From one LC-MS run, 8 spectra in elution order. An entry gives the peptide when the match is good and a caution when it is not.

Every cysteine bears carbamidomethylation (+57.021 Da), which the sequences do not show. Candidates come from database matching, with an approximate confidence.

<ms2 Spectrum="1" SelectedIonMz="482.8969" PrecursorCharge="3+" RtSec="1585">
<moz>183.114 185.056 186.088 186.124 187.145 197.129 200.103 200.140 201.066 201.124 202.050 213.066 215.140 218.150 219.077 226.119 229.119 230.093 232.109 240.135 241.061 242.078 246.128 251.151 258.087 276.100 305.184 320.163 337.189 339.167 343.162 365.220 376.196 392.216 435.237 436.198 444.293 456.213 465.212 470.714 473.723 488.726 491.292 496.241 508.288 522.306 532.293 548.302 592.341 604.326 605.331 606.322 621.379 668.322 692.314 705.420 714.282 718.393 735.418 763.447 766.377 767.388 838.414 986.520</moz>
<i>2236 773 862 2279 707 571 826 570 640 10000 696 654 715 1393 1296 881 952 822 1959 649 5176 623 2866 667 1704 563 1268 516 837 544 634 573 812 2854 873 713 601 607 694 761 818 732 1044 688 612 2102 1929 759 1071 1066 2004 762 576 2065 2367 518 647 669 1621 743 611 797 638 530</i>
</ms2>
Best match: none found

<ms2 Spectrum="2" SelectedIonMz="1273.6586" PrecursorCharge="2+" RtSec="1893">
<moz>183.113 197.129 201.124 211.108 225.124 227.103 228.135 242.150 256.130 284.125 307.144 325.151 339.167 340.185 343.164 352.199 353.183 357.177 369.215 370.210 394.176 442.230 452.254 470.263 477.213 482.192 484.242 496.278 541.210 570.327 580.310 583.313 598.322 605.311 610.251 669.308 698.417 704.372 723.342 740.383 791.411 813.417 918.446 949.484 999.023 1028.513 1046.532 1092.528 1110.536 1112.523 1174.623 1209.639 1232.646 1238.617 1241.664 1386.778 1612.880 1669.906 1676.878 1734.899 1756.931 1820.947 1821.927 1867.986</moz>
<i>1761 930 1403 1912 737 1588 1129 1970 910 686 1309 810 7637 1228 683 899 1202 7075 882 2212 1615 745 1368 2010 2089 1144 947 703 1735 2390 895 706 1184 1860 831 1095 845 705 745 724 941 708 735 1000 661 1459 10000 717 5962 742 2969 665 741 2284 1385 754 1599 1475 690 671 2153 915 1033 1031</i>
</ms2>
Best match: unidentified

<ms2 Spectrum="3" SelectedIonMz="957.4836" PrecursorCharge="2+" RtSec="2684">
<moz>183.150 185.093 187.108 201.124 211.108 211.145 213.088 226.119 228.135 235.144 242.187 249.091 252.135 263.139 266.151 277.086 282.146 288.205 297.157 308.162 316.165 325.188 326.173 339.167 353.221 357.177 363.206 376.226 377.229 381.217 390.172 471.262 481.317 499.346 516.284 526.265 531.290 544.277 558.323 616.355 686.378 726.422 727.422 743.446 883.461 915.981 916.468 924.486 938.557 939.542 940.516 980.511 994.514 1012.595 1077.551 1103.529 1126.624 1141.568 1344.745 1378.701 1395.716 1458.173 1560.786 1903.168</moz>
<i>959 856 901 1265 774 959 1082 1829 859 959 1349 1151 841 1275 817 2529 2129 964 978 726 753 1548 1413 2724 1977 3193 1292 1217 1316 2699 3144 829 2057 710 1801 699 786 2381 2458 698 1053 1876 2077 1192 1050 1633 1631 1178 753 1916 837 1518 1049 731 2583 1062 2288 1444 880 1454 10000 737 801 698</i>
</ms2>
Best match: no confident match

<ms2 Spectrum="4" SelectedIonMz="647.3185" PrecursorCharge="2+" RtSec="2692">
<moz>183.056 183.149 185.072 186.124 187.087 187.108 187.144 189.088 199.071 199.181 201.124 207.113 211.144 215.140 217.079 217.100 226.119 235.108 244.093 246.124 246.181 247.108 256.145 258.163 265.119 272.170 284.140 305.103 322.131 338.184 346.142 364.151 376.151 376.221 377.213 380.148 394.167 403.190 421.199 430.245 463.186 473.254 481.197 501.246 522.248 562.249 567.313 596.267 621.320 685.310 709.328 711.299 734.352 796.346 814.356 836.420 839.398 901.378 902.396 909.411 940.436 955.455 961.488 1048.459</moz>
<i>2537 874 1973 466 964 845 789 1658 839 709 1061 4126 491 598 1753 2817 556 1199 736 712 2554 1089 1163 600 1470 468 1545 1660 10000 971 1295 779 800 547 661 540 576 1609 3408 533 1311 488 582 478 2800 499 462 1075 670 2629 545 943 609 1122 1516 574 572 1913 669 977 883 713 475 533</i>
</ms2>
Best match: unknown

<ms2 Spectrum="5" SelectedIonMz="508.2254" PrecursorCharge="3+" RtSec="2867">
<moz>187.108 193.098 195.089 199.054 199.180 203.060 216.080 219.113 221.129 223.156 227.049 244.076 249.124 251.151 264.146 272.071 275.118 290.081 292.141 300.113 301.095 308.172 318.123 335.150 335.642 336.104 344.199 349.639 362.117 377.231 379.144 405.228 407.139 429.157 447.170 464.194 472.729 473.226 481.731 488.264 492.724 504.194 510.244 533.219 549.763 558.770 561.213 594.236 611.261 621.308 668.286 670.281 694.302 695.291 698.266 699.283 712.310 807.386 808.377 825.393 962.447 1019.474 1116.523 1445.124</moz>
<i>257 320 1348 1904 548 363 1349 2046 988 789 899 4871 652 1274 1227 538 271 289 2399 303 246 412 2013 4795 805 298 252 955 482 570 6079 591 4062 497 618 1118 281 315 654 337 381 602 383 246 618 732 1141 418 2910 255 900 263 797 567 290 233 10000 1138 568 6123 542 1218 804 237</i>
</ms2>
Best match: none found

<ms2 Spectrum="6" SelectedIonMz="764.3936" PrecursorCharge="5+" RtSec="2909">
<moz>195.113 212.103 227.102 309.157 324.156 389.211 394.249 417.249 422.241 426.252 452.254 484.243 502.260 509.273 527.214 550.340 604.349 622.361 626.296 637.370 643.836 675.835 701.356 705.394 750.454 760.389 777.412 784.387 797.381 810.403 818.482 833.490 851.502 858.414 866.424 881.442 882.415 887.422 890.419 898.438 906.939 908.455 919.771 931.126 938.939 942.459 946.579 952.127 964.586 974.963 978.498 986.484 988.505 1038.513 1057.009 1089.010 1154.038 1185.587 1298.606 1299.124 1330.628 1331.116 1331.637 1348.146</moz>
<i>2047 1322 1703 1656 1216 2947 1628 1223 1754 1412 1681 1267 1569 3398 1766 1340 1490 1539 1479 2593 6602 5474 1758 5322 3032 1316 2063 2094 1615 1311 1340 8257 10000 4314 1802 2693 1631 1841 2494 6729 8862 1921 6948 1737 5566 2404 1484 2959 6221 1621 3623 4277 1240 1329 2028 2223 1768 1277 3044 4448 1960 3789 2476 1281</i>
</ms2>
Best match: KPPNLSITIPPPEKETQAPGEQDSM[+15.9949]LPEGFQNRR (probable, 90%)
PTMs: oxidation on M25 | Formula: C165H265N47O55S | Monoisotopic mass: 3816.9105 Da
Identified fragments: 777.412 -> y_6 | 389.211 -> y_6++ | 502.260 -> y_8++ +PE | 675.835 -> y_11++ +SM[+15.9949]L | 797.381 -> y_13++ +QD | 890.419 -> y_15++ +GE | 938.939 -> y_16++ +P | 626.296 -> y_16+++ | 1089.010 -> y_19++ +TQA | 1330.628 -> y_23++ | 887.422 -> y_23+++ | 919.771 -> y_24+++ +P | 952.127 -> y_25+++ +P | 550.340 -> b_5 | 637.370 -> b_6 +S | 750.454 -> b_7 +I | 851.502 -> b_8 +T | 426.252 -> b_8++ | 964.586 -> b_9 +I | 760.389 -> y_6-NH3 | 986.484 -> y_8-NH3 | 643.836 -> y_11-CH4SO++ | 858.414 -> y_15-CH4SO++ | 906.939 -> y_16-CH4SO++ | 1057.009 -> y_19-CH4SO++ | 833.490 -> b_8-H2O | 417.249 -> b_8-H2O++ | 946.579 -> b_9-H2O | 195.113 -> int PP | 212.103 -> int PN | 227.102 -> int PE | 309.157 -> int PPN | 324.156 -> int PPE | 422.241 -> int PPNL | 452.254 -> int PPEK | 484.243 -> int PEKE | 509.273 -> int PPNLS | 527.214 -> int PGEQD | 622.361 -> int PPNLSI

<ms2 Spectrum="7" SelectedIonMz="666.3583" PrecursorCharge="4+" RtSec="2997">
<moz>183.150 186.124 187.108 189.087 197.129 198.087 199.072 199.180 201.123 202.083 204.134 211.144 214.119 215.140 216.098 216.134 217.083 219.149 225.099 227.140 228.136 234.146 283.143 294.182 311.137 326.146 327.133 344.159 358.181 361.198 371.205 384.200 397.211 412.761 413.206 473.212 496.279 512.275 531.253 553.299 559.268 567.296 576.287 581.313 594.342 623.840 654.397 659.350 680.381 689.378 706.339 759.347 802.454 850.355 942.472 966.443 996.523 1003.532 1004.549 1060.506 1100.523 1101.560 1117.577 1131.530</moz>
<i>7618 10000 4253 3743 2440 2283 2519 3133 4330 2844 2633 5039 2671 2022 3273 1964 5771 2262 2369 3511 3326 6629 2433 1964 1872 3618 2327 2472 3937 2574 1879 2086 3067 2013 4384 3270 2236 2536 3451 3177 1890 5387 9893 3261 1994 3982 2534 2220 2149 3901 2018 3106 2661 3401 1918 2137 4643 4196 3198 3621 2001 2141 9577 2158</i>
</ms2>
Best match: RPNVNLTSNHLLYHYWIAVSHK (probable, 90%)
PTMs: none | Formula: C123H184N36O31 | Monoisotopic mass: 2661.3928 Da
Identified fragments: 371.205 -> y_3 +SHK | 654.397 -> y_6 +IAV | 1003.532 -> y_8 +YW | 581.313 -> b_5 | 996.523 -> b_9 | 567.296 -> b_10++ +H | 623.840 -> b_11++ +L | 680.381 -> b_12++ +L
Likely interfering peptide: NVNSNLITWNR/2 at m/z 665.85, with 214.119 -> b_2 | 576.287 -> y_4 | 689.378 -> y_5 | 802.454 -> y_6 | 1117.577 -> y_9

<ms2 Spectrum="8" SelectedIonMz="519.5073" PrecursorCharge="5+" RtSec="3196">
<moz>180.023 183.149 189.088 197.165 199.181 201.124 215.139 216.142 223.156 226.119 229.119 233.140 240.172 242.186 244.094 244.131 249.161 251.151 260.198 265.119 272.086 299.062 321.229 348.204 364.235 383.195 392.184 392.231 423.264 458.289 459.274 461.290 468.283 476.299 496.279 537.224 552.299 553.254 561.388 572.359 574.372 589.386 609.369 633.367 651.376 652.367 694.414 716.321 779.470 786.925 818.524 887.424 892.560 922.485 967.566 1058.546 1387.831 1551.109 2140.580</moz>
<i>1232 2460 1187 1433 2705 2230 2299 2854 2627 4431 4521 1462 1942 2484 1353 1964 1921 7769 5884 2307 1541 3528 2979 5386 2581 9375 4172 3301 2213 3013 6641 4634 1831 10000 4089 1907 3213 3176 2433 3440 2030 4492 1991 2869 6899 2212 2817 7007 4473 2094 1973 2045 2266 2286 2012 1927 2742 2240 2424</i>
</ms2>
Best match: KPLHLISSSDKPGLDLLKVEYIK (probable, 90%)
PTMs: none | Formula: C120H201N29O34 | Monoisotopic mass: 2592.4891 Da
Identified fragments: 260.198 -> y_2 +IK | 423.264 -> y_3 +Y | 552.299 -> y_4 +E | 651.376 -> y_5 +V | 779.470 -> y_6 +K | 892.560 -> y_7 +L | 1387.831 -> y_12 | 694.414 -> y_12++ | 476.299 -> b_4 | 589.386 -> b_5 +L | 652.367 -> b_12++ | 242.186 -> y_2-H2O | 633.367 -> y_5-H2O | 321.229 -> b_3-H2O | 458.289 -> b_4-H2O | 459.274 -> b_4-NH3 | 572.359 -> b_5-NH3 | 561.388 -> a_5 | 348.204 -> int PLH | 364.235 -> int LHL | 383.195 -> int PGLD | 392.184 -> int VEY | 461.290 -> int PLHL | 496.279 -> int PGLDL | 574.372 -> int PLHLI

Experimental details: The origin of the sample is Homo sapiens. Experimental condition: material: cells (anti-HA immunoprecipitate); genotype: HA-iRhom2 wild type; treatment: KRAS G12V expression; medium: DMEM high glucose with 10% FBS; extract: anti-HA pull-down, on-bead tryptic digest. Peptides were produced with trypsin as the protease. For these measurements the instrument was Q Exactive and fragmentation was done by HCD.